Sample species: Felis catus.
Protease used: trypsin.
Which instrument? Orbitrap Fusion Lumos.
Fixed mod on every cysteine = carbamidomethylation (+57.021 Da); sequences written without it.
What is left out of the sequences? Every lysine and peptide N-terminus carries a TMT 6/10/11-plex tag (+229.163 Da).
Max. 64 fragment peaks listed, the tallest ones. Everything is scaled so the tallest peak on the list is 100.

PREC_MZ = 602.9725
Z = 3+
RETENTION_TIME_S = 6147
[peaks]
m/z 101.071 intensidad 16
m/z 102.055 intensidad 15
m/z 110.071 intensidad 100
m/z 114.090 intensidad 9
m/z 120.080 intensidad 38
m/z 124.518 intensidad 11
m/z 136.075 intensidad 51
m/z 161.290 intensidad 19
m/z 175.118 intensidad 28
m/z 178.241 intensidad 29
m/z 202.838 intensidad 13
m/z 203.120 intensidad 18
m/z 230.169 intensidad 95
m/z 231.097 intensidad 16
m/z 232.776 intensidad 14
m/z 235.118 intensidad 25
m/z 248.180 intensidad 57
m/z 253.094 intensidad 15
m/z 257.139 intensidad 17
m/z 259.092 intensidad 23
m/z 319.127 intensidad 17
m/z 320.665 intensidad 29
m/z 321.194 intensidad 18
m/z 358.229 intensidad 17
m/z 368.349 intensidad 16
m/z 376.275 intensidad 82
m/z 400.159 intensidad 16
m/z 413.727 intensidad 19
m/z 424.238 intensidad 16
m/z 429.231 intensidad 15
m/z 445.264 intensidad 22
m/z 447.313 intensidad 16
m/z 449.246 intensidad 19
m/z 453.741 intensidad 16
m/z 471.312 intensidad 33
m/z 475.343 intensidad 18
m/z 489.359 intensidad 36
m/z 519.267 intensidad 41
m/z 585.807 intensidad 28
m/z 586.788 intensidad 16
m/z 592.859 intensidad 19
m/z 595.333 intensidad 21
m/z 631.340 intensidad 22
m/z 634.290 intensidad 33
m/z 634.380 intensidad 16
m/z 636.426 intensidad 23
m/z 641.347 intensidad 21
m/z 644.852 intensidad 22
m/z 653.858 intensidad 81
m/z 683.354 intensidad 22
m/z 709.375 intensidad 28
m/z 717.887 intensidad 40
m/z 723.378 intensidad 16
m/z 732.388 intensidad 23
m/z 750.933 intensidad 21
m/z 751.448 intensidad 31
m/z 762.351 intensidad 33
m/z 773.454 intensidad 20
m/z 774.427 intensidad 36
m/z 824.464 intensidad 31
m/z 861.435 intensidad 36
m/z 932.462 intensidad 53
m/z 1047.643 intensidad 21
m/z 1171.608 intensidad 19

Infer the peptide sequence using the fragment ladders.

With a charge of 3+, the precursor at m/z 602.9725 amounts to 1805.896 Da as a neutral molecule.

y series (read from the C-terminus; start 19.018, water plus a proton):
y1 175.118: +156.100 = R
y 519.267: +344.149 = an open gap
y 634.290: +115.023 = D
y 762.351: +128.061 = Q
Delta mass, final y ion to intact peptide (MH+): 1044.55 = an open gap

b series (read from the N-terminus; start 1.007, a proton):
b1 358.229: +357.222 = Q with the terminal +229.16
b2 471.312: +113.083 = L/I
b3 631.340: +160.028 = C(+57.02)
b4 732.388: +101.048 = T
b5 861.435: +129.047 = E
b6 932.462: +71.027 = A

b 932.462 plus y 762.351 differs from the neutral mass plus two protons by 113.10 = L/I

Combined: QLCTEALQD{344.149}R. These steps give only the mass of each gap. Read L as L or I.

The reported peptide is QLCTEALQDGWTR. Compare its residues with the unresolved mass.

GWT accounts for the 344.149 gap (calc. 344.148).
Total: 1805.893 Da calculated, 1805.896 Da from the precursor.

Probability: 99%
Peak annotations: y1 at 175.118, y4 at 519.267, y5 at 634.290, y6 at 762.351, b1 at 358.229, b2 at 471.312, b3 at 631.340, b4 at 732.388, b5 at 861.435, b6 at 932.462, imm(Q) at 101.071, imm(E) at 102.055, tag ion at 230.169